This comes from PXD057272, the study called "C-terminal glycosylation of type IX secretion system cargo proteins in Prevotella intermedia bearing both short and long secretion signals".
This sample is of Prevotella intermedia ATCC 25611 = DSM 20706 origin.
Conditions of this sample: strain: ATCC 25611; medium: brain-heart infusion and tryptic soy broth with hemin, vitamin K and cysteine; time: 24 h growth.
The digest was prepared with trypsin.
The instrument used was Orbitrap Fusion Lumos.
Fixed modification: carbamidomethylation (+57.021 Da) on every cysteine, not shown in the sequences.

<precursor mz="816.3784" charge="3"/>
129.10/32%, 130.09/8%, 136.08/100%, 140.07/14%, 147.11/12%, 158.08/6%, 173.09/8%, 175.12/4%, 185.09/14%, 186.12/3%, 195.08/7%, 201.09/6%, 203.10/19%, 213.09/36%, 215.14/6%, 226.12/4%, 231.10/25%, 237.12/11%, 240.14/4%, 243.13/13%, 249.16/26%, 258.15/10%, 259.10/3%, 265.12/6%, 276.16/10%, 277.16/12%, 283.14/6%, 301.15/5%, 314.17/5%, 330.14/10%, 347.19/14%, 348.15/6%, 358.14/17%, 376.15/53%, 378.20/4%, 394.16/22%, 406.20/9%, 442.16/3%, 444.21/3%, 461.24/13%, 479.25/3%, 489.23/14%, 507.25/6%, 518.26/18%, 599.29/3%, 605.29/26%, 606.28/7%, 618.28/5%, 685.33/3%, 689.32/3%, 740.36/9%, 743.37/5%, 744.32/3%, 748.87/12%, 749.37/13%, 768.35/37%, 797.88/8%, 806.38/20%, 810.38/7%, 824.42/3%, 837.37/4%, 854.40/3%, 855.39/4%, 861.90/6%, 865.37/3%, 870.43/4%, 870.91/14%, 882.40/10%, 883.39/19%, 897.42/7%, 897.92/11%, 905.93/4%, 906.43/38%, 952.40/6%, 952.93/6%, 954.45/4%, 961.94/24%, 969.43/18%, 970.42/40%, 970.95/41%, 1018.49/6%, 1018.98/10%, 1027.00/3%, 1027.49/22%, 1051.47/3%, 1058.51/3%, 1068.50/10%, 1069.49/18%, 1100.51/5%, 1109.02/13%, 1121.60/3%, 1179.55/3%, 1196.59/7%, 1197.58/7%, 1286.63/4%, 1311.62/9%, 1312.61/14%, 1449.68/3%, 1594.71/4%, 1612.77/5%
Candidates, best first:
#1 ETYLEAENGKDKVSN[Deamidated]YSGNAEK (fair)
#2 ETYLEAEN[Deamidated]GKDKVSNYSGNAEK (speculative)
Interpreted peaks (first sequence): 147.11 (y1) | 276.16 (y2) | 347.19 (y3) | 461.24 (y4) | 518.26 (y5) | 605.29 (y6) | 768.35 (y7) | 883.39 (y8) | 970.42 (y9) | 1069.49 (y10) | 1197.58 (y11) | 599.29 (y11(2+)) | 1312.61 (y12) | 749.37 (y14(2+)) | 806.38 (y15(2+)) | 870.91 (y16(2+)) | 906.43 (y17(2+)) | 970.95 (y18(2+)) | 1027.49 (y19(2+)) | 685.33 (y19(3+)) | 1109.02 (y20(2+)) | 231.10 (b2) | 394.16 (b3) | 507.25 (b4) | 129.10 (y1-H2O) | 130.09 (y1-NH3) | 258.15 (y2-H2O) | 444.21 (y4-NH3) | 865.37 (y8-H2O) | 952.40 (y9-H2O) | 1051.47 (y10-H2O) | 740.36 (y14-H2O(2+)) | 797.88 (y15-NH3(2+)) | 861.90 (y16-H2O(2+)) | 897.42 (y17-H2O(2+)) | 897.92 (y17-NH3(2+)) | 961.94 (y18-H2O(2+)) | 1018.49 (y19-H2O(2+)) | 1018.98 (y19-NH3(2+)) | 1100.51 (y20-NH3(2+)) | 213.09 (b2-H2O) | 376.15 (b3-H2O) | 489.23 (b4-H2O) | 618.28 (b5-H2O) | 689.32 (b6-H2O) | 203.10 (a2) | 479.25 (a4) | 810.38 (precursor-H2O(3+)) | 173.09 (internal EA-CO) | 186.12 (internal GK) | 201.09 (internal EA) | 215.14 (internal LE-CO) | 237.12 (internal TY-CO) | 243.13 (internal LE) | 249.16 (internal YL-CO) | 259.10 (internal SGN) | 265.12 (internal TY) | 277.16 (internal YL) | 301.15 (internal GKD) | 314.17 (internal LEA) | 330.14 (internal SGNA) | 378.20 (internal TYL) | 406.20 (internal YLE) | 136.08 (Imm-Y)